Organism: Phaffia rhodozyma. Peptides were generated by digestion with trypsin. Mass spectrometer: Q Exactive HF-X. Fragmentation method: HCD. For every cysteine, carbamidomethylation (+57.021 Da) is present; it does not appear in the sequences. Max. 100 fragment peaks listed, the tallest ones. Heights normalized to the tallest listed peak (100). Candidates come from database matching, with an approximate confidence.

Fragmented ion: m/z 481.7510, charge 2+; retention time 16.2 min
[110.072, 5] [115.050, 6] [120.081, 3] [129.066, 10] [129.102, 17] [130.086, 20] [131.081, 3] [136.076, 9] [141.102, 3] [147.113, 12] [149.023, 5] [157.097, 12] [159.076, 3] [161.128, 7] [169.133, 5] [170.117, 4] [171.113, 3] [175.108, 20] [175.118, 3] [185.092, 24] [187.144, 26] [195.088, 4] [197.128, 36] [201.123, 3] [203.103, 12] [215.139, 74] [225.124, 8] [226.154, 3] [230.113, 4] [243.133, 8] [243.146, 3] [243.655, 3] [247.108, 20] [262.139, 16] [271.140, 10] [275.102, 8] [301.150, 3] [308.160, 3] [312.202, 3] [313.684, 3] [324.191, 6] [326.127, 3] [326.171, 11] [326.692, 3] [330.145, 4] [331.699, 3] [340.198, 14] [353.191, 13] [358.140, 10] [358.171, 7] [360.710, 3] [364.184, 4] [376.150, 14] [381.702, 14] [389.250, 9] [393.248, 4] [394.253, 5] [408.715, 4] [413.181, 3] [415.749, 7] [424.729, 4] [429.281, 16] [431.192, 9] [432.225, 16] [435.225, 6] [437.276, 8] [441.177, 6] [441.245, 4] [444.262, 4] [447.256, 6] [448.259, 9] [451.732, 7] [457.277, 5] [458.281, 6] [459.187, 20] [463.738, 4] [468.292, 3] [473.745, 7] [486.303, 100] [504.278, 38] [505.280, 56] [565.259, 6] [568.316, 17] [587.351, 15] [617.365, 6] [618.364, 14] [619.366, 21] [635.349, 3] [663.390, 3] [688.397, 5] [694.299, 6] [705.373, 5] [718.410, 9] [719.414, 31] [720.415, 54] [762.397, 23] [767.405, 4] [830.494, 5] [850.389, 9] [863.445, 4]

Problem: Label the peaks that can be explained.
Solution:
mz,ion
147.113,y1 +K
389.250,y2 +K(gg)
486.303,y3 +P
587.351,y4 +T
688.397,y5 +T
275.102,b2 +(pyro)-QY
376.150,b3 +T
129.102,y1-H2O
130.086,y1-NH3
468.292,y3-H2O
358.140,b3-H2O
459.187,b4-H2O
247.108,a2
441.245,internal TPK(gg)
136.076,imm Y

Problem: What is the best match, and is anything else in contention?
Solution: (pyro)-QYTTPK(gg)K
Posterior probability: 0.99

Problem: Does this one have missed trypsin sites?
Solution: Count: 0.